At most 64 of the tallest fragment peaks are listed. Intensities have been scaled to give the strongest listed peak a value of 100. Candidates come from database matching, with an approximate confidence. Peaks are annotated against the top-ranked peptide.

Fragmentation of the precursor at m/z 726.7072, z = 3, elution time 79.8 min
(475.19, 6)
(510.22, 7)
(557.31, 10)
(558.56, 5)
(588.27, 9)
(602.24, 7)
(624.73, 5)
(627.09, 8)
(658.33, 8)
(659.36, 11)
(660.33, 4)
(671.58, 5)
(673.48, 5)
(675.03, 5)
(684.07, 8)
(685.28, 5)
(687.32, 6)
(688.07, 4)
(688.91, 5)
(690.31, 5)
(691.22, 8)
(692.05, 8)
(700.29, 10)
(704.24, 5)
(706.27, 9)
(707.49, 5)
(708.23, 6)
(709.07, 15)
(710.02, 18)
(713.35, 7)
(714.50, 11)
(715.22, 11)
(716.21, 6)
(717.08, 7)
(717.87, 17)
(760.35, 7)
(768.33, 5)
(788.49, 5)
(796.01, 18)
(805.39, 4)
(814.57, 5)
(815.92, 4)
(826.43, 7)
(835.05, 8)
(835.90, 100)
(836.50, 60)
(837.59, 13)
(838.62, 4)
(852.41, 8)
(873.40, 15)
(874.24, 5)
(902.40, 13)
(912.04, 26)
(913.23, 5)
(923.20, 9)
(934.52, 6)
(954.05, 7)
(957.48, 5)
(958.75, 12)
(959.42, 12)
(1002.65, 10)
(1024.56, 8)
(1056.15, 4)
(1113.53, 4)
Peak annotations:
- y4, 475.19
- y5, 588.27
- y6, 659.36
- y10, 1113.53
- y10^2, 557.31
- y12^2, 687.32
- y15^2, 835.05
- b5, 510.22
- b7, 706.27
- b8, 805.39
- b9, 934.52
- b15^2, 796.01
- b18^2, 958.75
- b19^2, 1002.65
- y6+i, 660.33
Ranking:
- SPPDIPVVEMPEDLALNVSR | high
Chemical formula: C95H156N24O32S
Precursor error: -1.9 ppm
Intensity explained: 19%
Bonds covered: 10 of 19
Observed mass: 2177.100 Da
Residues the ladder does not order: S1-I5, P6-V7, P11-L14, N17-V18

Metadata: The digesting enzyme was trypsin. Fragmentation method: CID. MS2 resolution: low (0.5 m/z tolerance).